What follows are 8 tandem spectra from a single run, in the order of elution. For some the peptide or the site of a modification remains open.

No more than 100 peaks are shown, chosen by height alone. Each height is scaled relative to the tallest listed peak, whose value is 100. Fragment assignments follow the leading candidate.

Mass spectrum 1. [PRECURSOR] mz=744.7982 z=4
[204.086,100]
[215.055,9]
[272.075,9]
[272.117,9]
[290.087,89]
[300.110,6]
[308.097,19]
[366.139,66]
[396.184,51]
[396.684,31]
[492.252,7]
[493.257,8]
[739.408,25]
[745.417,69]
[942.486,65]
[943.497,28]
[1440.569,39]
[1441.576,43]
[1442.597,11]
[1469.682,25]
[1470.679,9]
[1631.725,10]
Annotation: no ion series assigned
Likeliest peptide: not identified
Neutral mass: 2975.164 Da

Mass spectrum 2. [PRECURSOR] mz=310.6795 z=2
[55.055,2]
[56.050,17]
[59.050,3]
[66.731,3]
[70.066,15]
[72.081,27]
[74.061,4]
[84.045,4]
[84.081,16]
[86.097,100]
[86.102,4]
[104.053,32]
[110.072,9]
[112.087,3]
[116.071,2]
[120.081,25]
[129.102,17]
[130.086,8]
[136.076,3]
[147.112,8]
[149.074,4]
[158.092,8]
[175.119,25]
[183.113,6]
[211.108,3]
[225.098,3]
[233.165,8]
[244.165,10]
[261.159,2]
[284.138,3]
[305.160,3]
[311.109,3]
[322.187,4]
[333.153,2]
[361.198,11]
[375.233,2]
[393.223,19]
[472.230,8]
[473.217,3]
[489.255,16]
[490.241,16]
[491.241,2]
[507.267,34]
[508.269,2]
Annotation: no ion series assigned
Likeliest peptide: no peptide assigned
Neutral mass: 619.344 Da

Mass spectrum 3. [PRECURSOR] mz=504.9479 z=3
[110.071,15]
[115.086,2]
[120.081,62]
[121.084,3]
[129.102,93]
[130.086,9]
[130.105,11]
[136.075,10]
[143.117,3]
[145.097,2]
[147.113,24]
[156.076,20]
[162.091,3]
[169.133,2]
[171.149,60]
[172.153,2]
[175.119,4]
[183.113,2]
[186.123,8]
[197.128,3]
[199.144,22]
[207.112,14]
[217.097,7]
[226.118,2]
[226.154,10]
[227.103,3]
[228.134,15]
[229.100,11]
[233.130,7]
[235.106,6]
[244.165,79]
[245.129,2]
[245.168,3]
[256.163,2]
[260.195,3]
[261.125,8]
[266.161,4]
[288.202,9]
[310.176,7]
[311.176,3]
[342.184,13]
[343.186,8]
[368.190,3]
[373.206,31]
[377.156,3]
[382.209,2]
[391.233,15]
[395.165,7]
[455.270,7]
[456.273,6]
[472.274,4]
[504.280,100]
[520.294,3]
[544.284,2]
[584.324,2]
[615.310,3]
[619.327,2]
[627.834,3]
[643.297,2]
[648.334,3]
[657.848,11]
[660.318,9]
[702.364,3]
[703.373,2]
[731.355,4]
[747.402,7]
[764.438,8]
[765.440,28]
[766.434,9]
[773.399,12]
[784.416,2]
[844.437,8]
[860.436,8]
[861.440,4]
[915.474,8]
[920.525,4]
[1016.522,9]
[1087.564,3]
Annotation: no ion series assigned
Likeliest peptide: no confident match
Neutral mass: 1511.822 Da

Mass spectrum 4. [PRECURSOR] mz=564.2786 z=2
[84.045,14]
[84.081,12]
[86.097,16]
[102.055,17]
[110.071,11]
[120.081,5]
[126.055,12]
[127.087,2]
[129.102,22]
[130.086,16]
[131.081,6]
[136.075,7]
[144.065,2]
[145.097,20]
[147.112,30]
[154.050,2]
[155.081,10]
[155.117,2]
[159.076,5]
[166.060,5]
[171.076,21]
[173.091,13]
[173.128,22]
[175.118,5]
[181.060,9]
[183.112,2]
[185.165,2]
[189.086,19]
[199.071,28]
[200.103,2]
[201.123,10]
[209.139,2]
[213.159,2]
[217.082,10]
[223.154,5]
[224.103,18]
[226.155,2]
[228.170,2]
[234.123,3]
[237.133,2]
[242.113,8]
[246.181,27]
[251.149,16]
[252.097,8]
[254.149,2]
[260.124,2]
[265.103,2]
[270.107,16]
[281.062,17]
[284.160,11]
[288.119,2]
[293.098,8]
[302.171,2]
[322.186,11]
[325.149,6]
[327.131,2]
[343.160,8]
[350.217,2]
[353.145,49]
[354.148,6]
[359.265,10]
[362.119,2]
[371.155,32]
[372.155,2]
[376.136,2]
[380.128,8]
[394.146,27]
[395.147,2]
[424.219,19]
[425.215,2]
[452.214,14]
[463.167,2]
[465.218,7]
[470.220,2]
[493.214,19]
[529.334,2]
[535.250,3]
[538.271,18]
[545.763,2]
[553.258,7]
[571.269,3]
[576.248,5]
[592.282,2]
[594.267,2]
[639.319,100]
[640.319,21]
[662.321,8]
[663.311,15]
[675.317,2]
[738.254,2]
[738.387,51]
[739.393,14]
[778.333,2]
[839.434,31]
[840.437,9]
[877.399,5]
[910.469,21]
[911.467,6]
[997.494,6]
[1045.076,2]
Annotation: no ion series assigned
Likeliest peptide: no peptide assigned
Neutral mass: 1126.543 Da

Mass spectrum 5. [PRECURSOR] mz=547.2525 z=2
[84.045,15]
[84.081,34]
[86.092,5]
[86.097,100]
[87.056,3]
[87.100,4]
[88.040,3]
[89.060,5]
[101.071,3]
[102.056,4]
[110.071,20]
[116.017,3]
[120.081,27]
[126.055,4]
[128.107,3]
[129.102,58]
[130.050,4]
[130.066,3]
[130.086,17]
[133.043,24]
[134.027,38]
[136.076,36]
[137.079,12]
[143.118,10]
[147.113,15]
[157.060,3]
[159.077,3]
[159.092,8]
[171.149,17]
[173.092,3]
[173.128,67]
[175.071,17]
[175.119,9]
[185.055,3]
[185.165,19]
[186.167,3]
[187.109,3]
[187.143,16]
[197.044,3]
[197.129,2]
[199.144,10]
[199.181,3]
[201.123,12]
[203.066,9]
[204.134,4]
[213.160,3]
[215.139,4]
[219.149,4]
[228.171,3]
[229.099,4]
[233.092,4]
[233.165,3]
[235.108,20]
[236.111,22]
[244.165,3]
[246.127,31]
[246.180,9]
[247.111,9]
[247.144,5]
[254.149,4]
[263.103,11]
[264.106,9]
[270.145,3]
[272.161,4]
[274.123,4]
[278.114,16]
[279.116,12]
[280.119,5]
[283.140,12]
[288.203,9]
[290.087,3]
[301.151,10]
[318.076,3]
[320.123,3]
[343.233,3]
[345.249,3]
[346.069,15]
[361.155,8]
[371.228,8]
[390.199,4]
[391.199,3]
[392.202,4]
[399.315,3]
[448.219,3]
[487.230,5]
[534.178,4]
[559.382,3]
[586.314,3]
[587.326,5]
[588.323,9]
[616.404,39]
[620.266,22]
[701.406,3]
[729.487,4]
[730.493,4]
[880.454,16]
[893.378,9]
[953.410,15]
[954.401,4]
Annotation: no ion series assigned
Likeliest peptide: none found
Neutral mass: 1092.490 Da

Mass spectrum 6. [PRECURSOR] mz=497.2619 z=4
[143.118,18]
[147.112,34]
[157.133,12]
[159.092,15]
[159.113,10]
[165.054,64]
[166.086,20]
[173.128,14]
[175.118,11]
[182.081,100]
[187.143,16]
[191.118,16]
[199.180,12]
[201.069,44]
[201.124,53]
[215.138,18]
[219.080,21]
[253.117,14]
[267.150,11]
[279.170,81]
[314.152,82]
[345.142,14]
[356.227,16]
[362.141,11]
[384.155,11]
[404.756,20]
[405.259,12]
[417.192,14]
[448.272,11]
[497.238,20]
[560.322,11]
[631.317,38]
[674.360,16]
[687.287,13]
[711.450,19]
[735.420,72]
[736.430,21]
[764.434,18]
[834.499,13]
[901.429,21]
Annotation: no ion series assigned
Likeliest peptide: unassigned
Neutral mass: 1985.018 Da

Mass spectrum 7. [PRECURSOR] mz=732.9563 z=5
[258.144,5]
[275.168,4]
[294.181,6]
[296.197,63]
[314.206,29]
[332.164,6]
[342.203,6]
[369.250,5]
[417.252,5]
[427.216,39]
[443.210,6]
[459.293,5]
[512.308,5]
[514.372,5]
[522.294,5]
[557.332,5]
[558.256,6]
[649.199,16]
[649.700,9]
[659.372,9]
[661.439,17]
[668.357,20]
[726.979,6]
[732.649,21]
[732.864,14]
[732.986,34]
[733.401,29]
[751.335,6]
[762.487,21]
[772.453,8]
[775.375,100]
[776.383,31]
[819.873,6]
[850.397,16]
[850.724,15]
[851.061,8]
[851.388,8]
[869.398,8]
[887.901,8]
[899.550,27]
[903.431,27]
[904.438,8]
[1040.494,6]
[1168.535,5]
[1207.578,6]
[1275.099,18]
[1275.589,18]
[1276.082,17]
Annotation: 258.144 (internal-EK) | 296.197 (b3-H2O+) | 314.206 (b3+) | 332.164 (internal-SIM) | 342.203 (internal-IDL) | 427.216 (internal-PTID) | 443.210 (y7-H2O++) | 668.357 (internal-PTIDLQ) | 751.335 (y12++) | 775.375 (y6+) | 776.383 (y6+ isotope) | 819.873 (y13++) | 850.397 (y21+++) | 850.724 (y21+++ isotope) | 851.061 (y21+++ 2nd isotope) | 903.431 (y7+) | 904.438 (y7+ isotope) | 1040.494 (y8+) | 1275.099 (y21++)
Likeliest peptide: ISIMPTIDLQPEVEKQEAHGMC(cam)LHQPTEC(cam)LR - 60%
Neutral mass: 3659.745 Da

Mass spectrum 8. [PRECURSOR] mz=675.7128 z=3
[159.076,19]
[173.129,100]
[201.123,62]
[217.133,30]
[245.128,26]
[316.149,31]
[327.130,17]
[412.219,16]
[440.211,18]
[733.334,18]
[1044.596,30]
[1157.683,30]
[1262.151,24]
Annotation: 173.129 (a2+) | 201.123 (b2+) | 316.149 (b3+) | 327.130 (internal-PDN) | 440.211 (internal-IPDN) | 1044.596 (y9+) | 1157.683 (y10+)
Likeliest peptide: SLDIPDNIINIISDNLKK - 60%
Neutral mass: 2024.117 Da

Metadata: Enzyme used for proteolysis: trypsin. Tandem mass spectra were obtained on Q Exactive Plus.